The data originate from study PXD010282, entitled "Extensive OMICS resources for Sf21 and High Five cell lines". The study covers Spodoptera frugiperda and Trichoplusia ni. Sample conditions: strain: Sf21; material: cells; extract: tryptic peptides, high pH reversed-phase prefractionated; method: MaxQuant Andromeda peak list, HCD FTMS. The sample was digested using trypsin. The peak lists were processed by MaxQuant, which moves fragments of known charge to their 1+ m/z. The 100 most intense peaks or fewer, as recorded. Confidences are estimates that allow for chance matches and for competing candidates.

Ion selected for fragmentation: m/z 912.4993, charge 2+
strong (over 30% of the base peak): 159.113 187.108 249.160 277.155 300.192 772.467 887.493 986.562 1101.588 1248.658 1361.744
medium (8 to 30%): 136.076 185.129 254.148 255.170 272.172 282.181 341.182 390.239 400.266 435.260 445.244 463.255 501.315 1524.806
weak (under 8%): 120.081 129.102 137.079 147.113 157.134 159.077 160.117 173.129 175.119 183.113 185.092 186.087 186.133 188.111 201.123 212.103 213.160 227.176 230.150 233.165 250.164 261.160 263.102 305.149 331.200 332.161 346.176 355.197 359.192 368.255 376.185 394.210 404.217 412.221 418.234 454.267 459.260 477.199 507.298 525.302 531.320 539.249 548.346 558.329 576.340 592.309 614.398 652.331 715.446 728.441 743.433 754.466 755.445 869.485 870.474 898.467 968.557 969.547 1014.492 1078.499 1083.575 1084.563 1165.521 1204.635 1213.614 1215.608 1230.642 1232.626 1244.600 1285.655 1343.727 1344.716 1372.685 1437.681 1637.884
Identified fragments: 120.081 is imm(F); 136.076 is imm(Y); 137.079 is imm(Y)+i; 159.077 is int. GT; 159.113 is a2; 160.117 is a2+i; 175.119 is y1; 187.108 is b2; 188.111 is b2+i; 213.160 is int. VL; 230.150 is int. TK; 233.165 is int. LF-CO; 249.160 is int. LY-CO; 250.164 is int. LY-CO+i; 261.160 is int. LF; 263.102 is int. FD; 272.172 is y2; 277.155 is int. LY; 282.181 is b3-H2O; 300.192 is b3; 376.185 is int. LFD; 390.239 is int. LYL; 400.266 is y3; 435.260 is a4; 445.244 is b4-H2O; 463.255 is b4; 477.199 is int. FDVD; 501.315 is y4; 539.249 is int. YLFD; 548.346 is a5; 558.329 is b5-H2O; 576.340 is b5; 614.398 is y5; 715.446 is y6; 755.445 is y7-NH3; 772.467 is y7; 869.485 is y8-H2O; 870.474 is y8-NH3; 887.493 is y8; 968.557 is y9-H2O; 986.562 is y9; 1083.575 is y10-H2O; 1084.563 is y10-NH3; 1101.588 is y10; 1230.642 is y11-H2O; 1248.658 is y11; 1343.727 is y12-H2O; 1344.716 is y12-NH3; 1361.744 is y12; 1524.806 is y13; 1637.884 is y14
What it could be:
* SVLYLFDVDGTLTKPR - 99%
Modified residues: none; Calculated monoisotopic mass: 1822.9829 Da; Mass error: +0.6 ppm; Backbone bonds with an ion: 14 of 15